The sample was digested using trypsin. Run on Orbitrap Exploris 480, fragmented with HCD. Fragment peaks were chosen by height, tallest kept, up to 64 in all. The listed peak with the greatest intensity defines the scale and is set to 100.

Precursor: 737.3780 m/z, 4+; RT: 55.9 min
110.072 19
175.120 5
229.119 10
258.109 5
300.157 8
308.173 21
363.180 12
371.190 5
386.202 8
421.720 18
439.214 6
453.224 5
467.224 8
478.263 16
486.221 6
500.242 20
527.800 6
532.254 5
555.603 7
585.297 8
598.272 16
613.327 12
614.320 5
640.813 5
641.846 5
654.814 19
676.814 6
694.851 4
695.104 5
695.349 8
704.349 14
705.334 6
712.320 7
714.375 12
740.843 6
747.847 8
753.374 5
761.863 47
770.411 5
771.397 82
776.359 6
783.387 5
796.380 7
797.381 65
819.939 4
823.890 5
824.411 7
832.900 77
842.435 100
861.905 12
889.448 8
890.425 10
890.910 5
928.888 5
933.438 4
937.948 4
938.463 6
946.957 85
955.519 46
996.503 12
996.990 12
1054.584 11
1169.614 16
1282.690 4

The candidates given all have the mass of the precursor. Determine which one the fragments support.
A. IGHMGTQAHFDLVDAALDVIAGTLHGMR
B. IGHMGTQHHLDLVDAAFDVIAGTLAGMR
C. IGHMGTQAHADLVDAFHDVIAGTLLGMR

It's A: IGHMGTQAHFDLVDAALDVIAGTLHGMR. Compare the matched b and y ions: 31 for A, 5 for B and 12 for C.

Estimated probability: 0.99
Annotated peaks: 110.072 -> Imm-H; 175.120 -> y(1); 229.119 -> int. DL; 258.109 -> int. DAA; 300.157 -> int. ALD; 308.173 -> b(3); 363.180 -> y(3); 386.202 -> y(7)^2; 421.720 -> y(8)^2; 439.214 -> b(4); 467.224 -> b(9)^2; 478.263 -> y(9)^2; 500.242 -> y(4); 527.800 -> y(10)^2; 555.603 -> b(16)^3; 598.272 -> b(11)^2; 613.327 -> y(5); 654.814 -> b(12)^2; 694.851 -> y(26)^4; 695.104 -> y(26)^4 iso1; 695.349 -> b(13)-H2O^2; 704.349 -> b(13)^2; 714.375 -> y(6); 761.863 -> b(14)^2; 770.411 -> y(15)^2; 771.397 -> y(7); 796.380 -> b(8); 797.381 -> b(15)^2; 819.939 -> y(16)^2; 823.890 -> b(16)-H2O^2; 832.900 -> b(16)^2; 842.435 -> y(8); 889.448 -> b(17)^2; 933.438 -> b(9); 937.948 -> b(18)-H2O^2; 946.957 -> b(18)^2; 955.519 -> y(9); 1054.584 -> y(10); 1169.614 -> y(11); 1282.690 -> y(12)